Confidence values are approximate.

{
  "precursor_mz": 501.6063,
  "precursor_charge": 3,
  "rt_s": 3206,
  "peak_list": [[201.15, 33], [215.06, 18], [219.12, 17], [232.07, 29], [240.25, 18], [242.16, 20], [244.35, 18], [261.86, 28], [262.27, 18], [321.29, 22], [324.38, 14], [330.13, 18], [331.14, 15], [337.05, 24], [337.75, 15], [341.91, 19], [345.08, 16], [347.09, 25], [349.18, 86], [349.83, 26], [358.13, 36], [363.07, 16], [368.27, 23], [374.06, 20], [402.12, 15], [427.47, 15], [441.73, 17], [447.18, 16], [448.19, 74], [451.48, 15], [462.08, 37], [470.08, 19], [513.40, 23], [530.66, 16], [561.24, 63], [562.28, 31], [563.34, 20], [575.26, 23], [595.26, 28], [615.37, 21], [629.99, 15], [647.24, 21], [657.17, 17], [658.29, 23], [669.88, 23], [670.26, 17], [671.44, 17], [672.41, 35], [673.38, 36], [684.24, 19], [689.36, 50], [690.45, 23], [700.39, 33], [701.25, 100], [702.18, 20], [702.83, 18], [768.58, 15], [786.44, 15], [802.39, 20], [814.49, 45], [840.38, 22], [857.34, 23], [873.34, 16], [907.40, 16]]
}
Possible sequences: {"SGEKEGLLQLVSDK": 0.99}
Theoretical neutral mass: 1501.7988 Da
Precursor mass error: -1.1 ppm
Matched intensity: 34%
Neutral mass: 1501.797 Da
Peptide ends: one end was not made by the enzyme
Stretches of unproven order: S1-E3, E5-L7, D13-K14
Peak assignments: 262.27 -> y2 | 349.18 -> y3 | 448.19 -> y4 | 561.24 -> y5 | 689.36 -> y6 | 802.39 -> y7 | 615.37 -> y11(2+) | 402.12 -> b4 | 701.25 -> b7 | 814.49 -> b8 | 562.28 -> y5 13C | 690.45 -> y6 13C | 702.18 -> b7 13C

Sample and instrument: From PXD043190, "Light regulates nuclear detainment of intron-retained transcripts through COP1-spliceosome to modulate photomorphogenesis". The sample derives from Arabidopsis thaliana. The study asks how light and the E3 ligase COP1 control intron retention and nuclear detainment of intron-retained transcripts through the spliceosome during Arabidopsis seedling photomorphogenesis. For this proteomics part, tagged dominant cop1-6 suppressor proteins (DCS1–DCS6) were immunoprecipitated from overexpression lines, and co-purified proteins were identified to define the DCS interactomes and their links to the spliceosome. Experimental condition: genotype: DCS6 overexpression (YFP tag); treatment: immunoprecipitation bait DCS6 (YFP tag). Peptides were generated by digestion with trypsin. Measured on Orbitrap Fusion (HCD). MS2 resolution: low (0.5 m/z tolerance).